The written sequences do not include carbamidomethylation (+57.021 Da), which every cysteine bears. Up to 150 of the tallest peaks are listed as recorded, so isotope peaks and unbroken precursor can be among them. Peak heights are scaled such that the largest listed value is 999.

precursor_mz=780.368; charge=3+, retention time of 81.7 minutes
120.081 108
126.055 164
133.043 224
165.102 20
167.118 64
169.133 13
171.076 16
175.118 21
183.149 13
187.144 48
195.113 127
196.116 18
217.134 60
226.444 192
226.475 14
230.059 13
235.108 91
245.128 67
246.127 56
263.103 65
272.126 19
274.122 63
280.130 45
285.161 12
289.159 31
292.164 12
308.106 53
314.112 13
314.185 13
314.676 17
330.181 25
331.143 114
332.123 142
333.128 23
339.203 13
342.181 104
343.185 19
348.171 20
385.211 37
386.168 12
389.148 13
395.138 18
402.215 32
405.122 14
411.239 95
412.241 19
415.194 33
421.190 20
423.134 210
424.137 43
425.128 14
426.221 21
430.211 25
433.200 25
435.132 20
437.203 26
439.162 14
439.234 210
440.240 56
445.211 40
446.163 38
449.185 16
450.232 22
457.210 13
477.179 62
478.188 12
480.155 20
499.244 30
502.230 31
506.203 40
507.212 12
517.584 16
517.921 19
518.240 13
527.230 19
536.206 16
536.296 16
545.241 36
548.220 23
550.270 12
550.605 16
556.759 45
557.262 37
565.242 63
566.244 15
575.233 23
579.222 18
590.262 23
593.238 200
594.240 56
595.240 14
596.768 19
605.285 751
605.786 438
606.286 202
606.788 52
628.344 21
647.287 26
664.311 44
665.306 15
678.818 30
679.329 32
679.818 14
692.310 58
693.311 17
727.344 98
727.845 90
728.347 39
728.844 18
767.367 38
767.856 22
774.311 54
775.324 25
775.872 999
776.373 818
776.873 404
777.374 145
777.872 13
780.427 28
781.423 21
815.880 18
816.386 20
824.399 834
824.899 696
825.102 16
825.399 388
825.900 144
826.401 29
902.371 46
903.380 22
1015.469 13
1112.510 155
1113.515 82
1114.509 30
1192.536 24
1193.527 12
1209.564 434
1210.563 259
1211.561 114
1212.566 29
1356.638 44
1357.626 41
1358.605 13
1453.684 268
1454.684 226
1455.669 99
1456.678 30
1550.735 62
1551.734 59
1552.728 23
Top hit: DFCLGVPPPFPPIQGCMHGGR
Probability: 98%
Modifications: only the fixed ones
Monoisotopic mass: 2338.0809 Da
Backbone bonds with an ion: 14 of 20
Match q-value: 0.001
Protein match: Tubulointerstitial nephritis antigen-like (TINAGL1, Q9GZM7)
Position in protein: 90-110
Taxon: Homo sapiens
Precursor neutral mass: 2338.082 Da
Order taken from the database: D1-F2, L4-G5, P12-I13, G15-M17
Peak identities:
ion	m/z
Imm-F	120.081
Imm-C(cam)	133.043
PP-CO internal	167.118
y1	175.118
PP internal	195.113
PP internal isotope	196.116
PF-CO internal	217.134
a2	235.108
PF internal	245.128
CL-CO internal	246.127
b2	263.103
CL internal	274.122
y3	289.159
PPP internal	292.164
FC internal	308.106
CLG internal	331.143
PIQ internal	339.203
PPF internal	342.181
PPF internal isotope	343.185
a3	395.138
b3-H2O	405.122
FCL internal	421.190
b3	423.134
b3 isotope	424.137
y4	426.221
CLGV internal	430.211
PPPF internal	439.234
PPPF internal isotope	440.240
y10++	556.759
y10++ isotope	557.262
a5	565.242
a5 isotope	566.244
b5-H2O	575.233
b5	593.238
b5 isotope	594.240
b5 2nd isotope	595.240
y11-NH3++	596.768
y11++	605.285
y11++ isotope	605.786
y11++ 2nd isotope	606.286
y11++ 3rd isotope	606.788
a6	664.311
y12++	678.818
b6	692.310
b6 isotope	693.311
y13++	727.344
y13++ isotope	727.845
y13++ 2nd isotope	728.347
y13++ 3rd isotope	728.844
y7	774.311
y14++	775.872
y14++ isotope	776.373
y14++ 2nd isotope	776.873
y14++ 3rd isotope	777.374
y15-NH3++	815.880
y15-NH3++ isotope	816.386
y15++	824.399
y15++ isotope	824.899
y15++ 2nd isotope	825.399
y15++ 3rd isotope	825.900
y8	902.371
y8 isotope	903.380
y10	1112.510
y10 isotope	1113.515
y10 2nd isotope	1114.509
y11-NH3	1192.536
y11	1209.564
y11 isotope	1210.563
y11 2nd isotope	1211.561
y11 3rd isotope	1212.566
y12	1356.638
y13	1453.684
y13 isotope	1454.684
y14	1550.735
y14 isotope	1551.734
y14 2nd isotope	1552.728

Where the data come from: The sample analysed here came from Homo sapiens. The digesting enzyme was trypsin. Which instrument? Orbitrap Exploris 480.